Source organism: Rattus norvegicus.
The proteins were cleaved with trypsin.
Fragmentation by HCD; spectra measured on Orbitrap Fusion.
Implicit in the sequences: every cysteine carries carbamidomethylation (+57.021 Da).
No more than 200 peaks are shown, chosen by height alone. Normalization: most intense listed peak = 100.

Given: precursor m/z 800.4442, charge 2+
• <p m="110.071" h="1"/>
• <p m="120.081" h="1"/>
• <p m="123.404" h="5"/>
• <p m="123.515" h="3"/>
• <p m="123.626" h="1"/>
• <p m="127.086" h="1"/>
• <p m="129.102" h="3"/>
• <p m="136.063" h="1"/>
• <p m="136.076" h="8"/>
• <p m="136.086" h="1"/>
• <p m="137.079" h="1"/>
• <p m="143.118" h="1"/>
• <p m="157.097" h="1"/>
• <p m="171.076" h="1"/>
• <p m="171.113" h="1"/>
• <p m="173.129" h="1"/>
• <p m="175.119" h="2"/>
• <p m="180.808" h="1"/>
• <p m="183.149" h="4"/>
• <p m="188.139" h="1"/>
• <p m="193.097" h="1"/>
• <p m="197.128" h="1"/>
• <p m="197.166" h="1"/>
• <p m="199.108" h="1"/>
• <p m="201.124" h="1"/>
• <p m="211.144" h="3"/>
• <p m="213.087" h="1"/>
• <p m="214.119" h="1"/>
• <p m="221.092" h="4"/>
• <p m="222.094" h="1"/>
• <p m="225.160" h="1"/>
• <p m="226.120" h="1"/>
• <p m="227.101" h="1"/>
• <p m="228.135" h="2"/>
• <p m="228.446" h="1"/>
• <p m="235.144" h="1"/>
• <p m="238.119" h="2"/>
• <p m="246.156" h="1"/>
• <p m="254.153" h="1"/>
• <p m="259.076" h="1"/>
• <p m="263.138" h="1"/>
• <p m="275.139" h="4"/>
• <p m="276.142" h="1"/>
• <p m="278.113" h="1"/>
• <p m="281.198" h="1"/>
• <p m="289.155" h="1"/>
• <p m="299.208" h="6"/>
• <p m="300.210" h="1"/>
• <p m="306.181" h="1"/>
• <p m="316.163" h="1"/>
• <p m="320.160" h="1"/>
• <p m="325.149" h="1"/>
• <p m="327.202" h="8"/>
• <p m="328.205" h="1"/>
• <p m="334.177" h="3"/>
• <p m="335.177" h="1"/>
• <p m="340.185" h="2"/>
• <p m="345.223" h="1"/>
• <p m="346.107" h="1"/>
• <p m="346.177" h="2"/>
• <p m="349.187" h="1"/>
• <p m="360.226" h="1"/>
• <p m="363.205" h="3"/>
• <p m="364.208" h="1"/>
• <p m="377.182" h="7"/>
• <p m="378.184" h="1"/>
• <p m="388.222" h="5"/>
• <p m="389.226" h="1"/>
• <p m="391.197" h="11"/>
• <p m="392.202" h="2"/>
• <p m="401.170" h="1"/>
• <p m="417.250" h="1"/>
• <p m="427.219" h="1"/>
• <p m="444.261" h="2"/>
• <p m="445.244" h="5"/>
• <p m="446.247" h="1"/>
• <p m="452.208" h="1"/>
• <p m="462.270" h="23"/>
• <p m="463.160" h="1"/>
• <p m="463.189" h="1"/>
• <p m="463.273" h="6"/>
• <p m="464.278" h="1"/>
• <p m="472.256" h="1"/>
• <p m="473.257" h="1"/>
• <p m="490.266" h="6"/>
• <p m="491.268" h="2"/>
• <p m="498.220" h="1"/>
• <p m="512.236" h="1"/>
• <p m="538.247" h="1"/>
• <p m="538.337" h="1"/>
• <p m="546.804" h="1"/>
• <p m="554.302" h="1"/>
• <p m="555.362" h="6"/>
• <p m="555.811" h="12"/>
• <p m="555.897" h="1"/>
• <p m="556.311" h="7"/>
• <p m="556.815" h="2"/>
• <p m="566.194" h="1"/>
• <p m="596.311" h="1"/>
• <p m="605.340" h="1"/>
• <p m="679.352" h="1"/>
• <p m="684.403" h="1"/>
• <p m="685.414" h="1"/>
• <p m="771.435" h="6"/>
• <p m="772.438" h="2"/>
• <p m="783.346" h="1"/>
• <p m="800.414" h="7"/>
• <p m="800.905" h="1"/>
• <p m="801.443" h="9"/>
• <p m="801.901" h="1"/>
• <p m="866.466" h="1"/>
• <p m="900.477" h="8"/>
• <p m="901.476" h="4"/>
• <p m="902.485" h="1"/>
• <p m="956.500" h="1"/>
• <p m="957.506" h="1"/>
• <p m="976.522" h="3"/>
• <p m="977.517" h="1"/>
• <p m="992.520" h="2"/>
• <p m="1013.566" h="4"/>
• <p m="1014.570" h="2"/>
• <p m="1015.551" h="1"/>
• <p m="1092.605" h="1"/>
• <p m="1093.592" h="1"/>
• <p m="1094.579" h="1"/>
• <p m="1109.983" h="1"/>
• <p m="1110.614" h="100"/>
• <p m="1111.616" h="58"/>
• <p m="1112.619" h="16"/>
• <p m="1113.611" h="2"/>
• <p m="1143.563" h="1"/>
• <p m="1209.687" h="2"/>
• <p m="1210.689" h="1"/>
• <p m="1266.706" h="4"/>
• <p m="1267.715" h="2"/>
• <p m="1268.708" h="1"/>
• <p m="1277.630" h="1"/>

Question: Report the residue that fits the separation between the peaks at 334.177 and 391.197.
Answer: With a residue mass of 57.021, glycine (G) matches the gap of 57.020.

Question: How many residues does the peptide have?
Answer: Number of residues: 15.

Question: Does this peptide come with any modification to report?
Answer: None.

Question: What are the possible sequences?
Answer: YGLGVPIESEPIVAR
How sure: 0.99

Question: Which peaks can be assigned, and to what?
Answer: 175.119 is y1, 246.156 is y2, 345.223 is y3, 555.362 is y5, 684.403 is y6, 771.435 is y7, 900.477 is y8, 1013.566 is y9, 1110.614 is y10, 555.811 is y10++, 1209.687 is y11, 605.340 is y11++, 1266.706 is y12, 221.092 is b2, 334.177 is b3, 391.197 is b4, 490.266 is b5, 538.337 is y5-NH3, 1092.605 is y10-H2O, 1093.592 is y10-NH3, 546.804 is y10-H2O++, 316.163 is b3-H2O, 472.256 is b5-H2O, 193.097 is a2, 306.181 is a3, 363.205 is a4, 462.270 is a5, 129.102 is internal GV-CO, 143.118 is internal GL-CO, 157.097 is internal GV, 171.113 is internal GL, 183.149 is internal PI-CO, 197.128 is internal VP, 199.108 is internal EP-CO, 211.144 is internal PI, 227.101 is internal EP, 228.135 is internal GLG, 327.202 is internal GLGV, 340.185 is internal PIE, 427.219 is internal PIES, 136.076 is Y immonium, 137.079 is Y immonium iso1, 222.094 is b2 iso1, 328.205 is internal GLGV iso1, 335.177 is b3 iso1, 364.208 is a4 iso1, 392.202 is b4 iso1, 463.273 is a5 iso1, 464.278 is a5 iso2, 473.257 is b5-H2O iso1, 491.268 is b5 iso1, 556.311 is y10++ iso1, 556.815 is y10++ iso2, 772.438 is y7 iso1, 901.476 is y8 iso1, 902.485 is y8 iso2, 1014.570 is y9 iso1, 1111.616 is y10 iso1, 1112.619 is y10 iso2, 1210.689 is y11 iso1, 1267.715 is y12 iso1

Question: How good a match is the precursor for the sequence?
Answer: The calculated m/z comes out at 800.4407, for an error of +4.4 ppm.

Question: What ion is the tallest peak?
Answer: The ion observed at m/z 1110.614 is y10. It represents the last 10 residues (PIESEPIVAR), charge 1+.